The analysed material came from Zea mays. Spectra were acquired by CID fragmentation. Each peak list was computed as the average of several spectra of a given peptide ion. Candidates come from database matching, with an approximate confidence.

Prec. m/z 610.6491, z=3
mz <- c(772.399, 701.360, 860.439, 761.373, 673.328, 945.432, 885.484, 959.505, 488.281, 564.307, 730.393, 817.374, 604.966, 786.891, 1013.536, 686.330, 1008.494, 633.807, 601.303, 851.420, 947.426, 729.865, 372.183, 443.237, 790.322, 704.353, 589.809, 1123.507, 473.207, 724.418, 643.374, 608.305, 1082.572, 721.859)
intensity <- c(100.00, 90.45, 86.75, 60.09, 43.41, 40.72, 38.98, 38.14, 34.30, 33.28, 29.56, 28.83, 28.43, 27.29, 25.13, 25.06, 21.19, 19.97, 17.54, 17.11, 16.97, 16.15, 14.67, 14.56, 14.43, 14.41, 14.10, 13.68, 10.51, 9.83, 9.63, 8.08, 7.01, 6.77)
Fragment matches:
y6 772.399
y5 701.360
y12^2 673.328
b9 945.432
y7 885.484
y4 564.307
b8 817.374
parent-17^3 604.966
y14^2 786.891
y8 1013.536
b7 686.330
b12^2 633.807
y10^2 601.303
y13^2 729.865
b3 372.183
What it could be: {"KENIGSGMQIAHLEFR": "99%"}
Theoretical neutral mass: 1828.9254 Da
Matched intensity: 56%
Order taken from the database: K1-E2, G5-S6, L13-R16